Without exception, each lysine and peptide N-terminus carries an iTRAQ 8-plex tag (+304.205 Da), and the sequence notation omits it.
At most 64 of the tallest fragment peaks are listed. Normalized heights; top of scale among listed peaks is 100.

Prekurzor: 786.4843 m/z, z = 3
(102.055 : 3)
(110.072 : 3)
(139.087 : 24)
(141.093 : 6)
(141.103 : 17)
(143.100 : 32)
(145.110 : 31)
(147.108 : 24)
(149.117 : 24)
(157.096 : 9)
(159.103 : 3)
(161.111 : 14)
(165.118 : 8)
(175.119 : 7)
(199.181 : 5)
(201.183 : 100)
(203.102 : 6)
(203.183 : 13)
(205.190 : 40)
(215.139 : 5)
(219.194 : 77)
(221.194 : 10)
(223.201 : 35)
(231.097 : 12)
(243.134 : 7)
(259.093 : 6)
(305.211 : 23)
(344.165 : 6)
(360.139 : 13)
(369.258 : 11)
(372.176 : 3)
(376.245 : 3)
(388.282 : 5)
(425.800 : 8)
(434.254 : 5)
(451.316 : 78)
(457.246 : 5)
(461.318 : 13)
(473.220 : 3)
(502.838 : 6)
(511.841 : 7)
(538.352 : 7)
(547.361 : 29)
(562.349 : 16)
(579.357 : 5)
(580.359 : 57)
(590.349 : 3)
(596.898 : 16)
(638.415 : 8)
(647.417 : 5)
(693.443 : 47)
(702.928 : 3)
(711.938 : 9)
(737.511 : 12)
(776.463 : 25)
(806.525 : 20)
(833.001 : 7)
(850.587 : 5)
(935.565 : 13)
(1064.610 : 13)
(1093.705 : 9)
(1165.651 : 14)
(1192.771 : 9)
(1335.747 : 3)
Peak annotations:
m/z 451.316: y1 +K
m/z 580.359: y2 +E
m/z 693.443: y3 +L
m/z 806.525: y4 +L
m/z 935.565: y5 +E
m/z 1064.610: y6 +E
m/z 1165.651: y7 +T
m/z 1335.747: y9 +AV
m/z 737.511: b1 +K
m/z 369.258: b1^2
m/z 850.587: b2 +L
m/z 425.800: b2^2
m/z 461.318: b3^2 +A
m/z 511.841: b4^2 +T
m/z 1093.705: b5 +A
m/z 547.361: b5^2
m/z 1192.771: b6 +V
m/z 596.898: b6^2
m/z 647.417: b7^2 +T
m/z 711.938: b8^2 +E
m/z 776.463: b9^2 +E
m/z 833.001: b10^2 +L
m/z 562.349: y2-H2O
m/z 502.838: b4-H2O^2
m/z 538.352: b5-H2O^2
m/z 638.415: b7-H2O^2
m/z 702.928: b8-H2O^2
m/z 203.102: internal TE-CO
m/z 215.139: internal EL-CO
m/z 231.097: internal TE
m/z 243.134: internal EL
m/z 259.093: internal EE
m/z 360.139: internal TEE
m/z 372.176: internal EEL
m/z 473.220: internal TEEL
m/z 102.055: immonium E
m/z 305.211: tag ion
Sequence: KLATAVTEELLEK (0.99)
Precursor error: -1.5 ppm | Explained intensity: 51% | Backbone bonds with an ion: 12 of 12 | Observed mass: 2356.431 Da

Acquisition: Sampled organism(s): Acanthochromis polyacanthus. Protease: trypsin. Instrument = Q Exactive HF.